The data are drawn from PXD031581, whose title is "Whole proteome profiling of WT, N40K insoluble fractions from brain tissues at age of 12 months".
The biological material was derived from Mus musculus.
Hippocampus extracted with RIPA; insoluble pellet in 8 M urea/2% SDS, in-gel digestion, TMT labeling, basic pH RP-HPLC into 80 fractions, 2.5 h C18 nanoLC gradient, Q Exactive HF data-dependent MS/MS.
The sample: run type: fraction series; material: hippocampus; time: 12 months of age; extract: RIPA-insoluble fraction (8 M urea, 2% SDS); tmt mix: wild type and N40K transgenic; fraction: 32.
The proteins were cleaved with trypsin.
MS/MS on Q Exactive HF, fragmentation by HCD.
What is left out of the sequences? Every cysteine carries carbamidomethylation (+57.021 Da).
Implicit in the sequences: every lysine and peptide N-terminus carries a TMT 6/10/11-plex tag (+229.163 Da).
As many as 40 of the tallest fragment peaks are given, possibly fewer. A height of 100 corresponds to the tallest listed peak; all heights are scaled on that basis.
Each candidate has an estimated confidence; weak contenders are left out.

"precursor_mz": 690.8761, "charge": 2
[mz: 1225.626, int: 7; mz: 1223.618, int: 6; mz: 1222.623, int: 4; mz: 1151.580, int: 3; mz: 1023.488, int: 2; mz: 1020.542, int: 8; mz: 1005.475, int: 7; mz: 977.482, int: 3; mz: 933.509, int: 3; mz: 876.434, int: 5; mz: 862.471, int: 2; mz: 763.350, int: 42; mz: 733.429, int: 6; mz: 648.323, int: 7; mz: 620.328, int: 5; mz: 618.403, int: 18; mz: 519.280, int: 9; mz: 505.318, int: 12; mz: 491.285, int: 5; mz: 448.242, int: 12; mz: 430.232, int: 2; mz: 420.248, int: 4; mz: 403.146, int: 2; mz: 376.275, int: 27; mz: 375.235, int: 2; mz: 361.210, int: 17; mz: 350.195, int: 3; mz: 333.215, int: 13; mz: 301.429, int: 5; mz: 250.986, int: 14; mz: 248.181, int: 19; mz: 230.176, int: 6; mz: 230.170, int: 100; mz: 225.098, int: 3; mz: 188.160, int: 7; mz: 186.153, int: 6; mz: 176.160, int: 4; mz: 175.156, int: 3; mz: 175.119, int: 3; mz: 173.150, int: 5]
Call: MSAEDIEK
Confidence in the match: firm, 99%
Mods: only the fixed ones
Precursor mass error: +0.3 ppm
Bonds covered: 7 of 7
Order not shown by the fragments: none
Matched peaks:
376.275,y1
505.318,y2
618.403,y3
733.429,y4
862.471,y5
933.509,y6
1020.542,y7
361.210,b1
448.242,b2
519.280,b3
648.323,b4
763.350,b5
876.434,b6
1005.475,b7
430.232,b2-H2O
333.215,a1
420.248,a2
491.285,a3
620.328,a4
977.482,a7
403.146,internal SAED
230.170,intact tag